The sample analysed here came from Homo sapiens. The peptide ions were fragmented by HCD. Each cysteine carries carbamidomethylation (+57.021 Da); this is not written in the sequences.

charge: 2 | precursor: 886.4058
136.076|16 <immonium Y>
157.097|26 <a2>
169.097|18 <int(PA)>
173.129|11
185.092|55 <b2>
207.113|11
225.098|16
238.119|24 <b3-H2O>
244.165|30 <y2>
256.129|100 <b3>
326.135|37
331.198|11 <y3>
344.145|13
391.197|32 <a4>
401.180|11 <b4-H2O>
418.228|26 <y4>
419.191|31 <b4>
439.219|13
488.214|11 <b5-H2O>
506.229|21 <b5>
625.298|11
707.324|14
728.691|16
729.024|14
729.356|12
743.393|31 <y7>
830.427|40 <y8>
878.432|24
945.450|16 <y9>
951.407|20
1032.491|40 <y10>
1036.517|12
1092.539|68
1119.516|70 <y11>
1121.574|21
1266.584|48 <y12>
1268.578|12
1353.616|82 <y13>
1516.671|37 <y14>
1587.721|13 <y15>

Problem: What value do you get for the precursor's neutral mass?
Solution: The m/z less the proton mass (1.00728), all multiplied by 2, is 1770.797 Da.

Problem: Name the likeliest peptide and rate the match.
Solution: SPAYSFSSDSPLDSSPK
Posterior probability: 0.99

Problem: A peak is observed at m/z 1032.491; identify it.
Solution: m/z 1032.491 represents y10, namely the last 10 residues (SDSPLDSSPK), charge 1+.

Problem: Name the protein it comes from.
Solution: Diacylglycerol lipase-beta (DAGLB, Q8NCG7), residues 570 to 586.